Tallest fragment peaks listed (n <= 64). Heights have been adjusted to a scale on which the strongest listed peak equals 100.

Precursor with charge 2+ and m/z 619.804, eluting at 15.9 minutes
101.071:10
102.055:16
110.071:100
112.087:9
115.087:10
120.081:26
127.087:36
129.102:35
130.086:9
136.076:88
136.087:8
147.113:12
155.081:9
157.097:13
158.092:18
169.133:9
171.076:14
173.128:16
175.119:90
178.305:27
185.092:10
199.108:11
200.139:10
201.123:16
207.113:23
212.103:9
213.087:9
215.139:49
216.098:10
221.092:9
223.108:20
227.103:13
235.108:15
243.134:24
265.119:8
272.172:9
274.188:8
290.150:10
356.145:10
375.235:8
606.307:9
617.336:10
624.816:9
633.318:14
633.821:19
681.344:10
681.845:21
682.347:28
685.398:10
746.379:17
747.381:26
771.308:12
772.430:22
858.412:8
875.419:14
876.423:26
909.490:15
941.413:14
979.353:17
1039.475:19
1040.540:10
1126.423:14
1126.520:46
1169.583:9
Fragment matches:
* 175.119 = y_1 +R
* 274.188 = y_2 +V
* 617.336 = y_5 +NTQ
* 746.379 = y_6 +E
* 875.419 = y_7 +E
* 201.123 = b_2 +IS
* 158.092 = y_1-NH3
* 173.128 = a_2
* 101.071 = imm. Q
* 102.055 = imm. E
* 112.087 = imm. R-NH3
* 136.076 = imm. Y
Assignment: ISYEENTQVR (0.99)
Elemental formula: C52H83N15O20; Calculated monoisotopic mass: 1237.5939 Da; Intensity explained: 25%; Backbone bonds with an ion: 6 of 9; Measured neutral mass: 1237.593 Da

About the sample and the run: The sample derives from Scylla paramamosain. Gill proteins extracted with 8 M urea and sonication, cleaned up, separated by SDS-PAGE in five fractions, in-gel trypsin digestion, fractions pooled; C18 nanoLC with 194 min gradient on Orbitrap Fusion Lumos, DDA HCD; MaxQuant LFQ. Protein cleavage by trypsin. Mass spectrometer: Orbitrap Fusion Lumos. Fragmentation method: HCD.